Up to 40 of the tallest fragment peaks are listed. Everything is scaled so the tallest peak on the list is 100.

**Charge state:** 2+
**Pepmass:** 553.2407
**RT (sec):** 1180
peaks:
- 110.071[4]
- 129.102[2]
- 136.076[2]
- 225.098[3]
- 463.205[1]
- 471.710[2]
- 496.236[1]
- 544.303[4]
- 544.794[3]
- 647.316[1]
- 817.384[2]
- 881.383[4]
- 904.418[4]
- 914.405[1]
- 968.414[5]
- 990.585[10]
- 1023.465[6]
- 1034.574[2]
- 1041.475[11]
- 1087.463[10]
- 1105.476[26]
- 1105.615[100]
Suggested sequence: HSSM[Oxidation]PRPDY, fairly high
PTMs: oxidation on M4; Chemical formula: C46H68N14O16S; Intensity explained: 25%; Bonds covered: 3 of 8; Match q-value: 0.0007; Source protein: Mucin-13 (MUC13, Q9H3R2); Location: 504-512; Species: Homo sapiens; Precursor neutral mass: 1104.467 Da; Stretches of unproven order: S3-M4, P5-Y9
Ion assignments: 110.071 is immonium H | 136.076 is immonium Y | 225.098 is b2 | 647.316 is y5 | 817.384 is y7-CH4SO | 881.383 is y7 | 904.418 is y8-CH4SO | 968.414 is y8 | 1105.476 is p

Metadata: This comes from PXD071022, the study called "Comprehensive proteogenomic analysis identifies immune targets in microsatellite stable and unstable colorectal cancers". Sample source (organism): Homo sapiens. The sample: material: primary tumor tissue (colon); clinical group: colorectal adenocarcinoma; extract: HLA class I peptides (W6/32 immunoprecipitation). Keep in mind that nobody digested this sample with a protease before measuring it. Note that the instrument was Orbitrap Ascend.